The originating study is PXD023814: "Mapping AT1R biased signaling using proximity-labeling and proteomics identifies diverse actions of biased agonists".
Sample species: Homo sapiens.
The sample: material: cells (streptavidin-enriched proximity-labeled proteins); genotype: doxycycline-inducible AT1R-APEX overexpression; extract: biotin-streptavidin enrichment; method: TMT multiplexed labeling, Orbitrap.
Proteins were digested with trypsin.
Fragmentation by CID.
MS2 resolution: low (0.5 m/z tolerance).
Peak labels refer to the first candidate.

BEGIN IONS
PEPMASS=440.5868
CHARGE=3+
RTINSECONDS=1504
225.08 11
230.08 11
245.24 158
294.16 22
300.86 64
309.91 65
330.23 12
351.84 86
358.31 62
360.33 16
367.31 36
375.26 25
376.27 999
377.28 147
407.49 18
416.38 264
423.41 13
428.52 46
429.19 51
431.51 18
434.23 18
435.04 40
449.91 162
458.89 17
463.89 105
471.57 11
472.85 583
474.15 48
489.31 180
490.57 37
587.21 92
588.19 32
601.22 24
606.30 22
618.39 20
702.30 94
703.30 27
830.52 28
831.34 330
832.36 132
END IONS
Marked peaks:
y1 +K(tmt)	376.27
y2 +L	489.31
y2^2	245.24
y3 +E	618.39
y3^2	309.91
y4^2 +D	367.31
b2 +(tmt)-DE	474.15
b3 +L	587.21
b4 +D	702.30
b4^2	351.84
b5 +E	831.34
b5^2	416.38
b6^2 +L	472.85
b6-18^2	463.89
y1 iso1	377.28
b3 iso1	588.19
b4 iso1	703.30
b5 iso1	832.36
Leading candidate: (tmt)-DELDELK(tmt), 99%
Modified residues: a TMT 6/10/11-plex tag on the N-terminus and a TMT 6/10/11-plex tag on K7 | Molecular formula: C52[13C]8H100N10[15N]2O20 | Calculated mass: 1318.7386 Da | Mass error: -0.0 ppm | Matched intensity: 82% | Protein: Plastin-3 (PLS3, P13797) | Species: Homo sapiens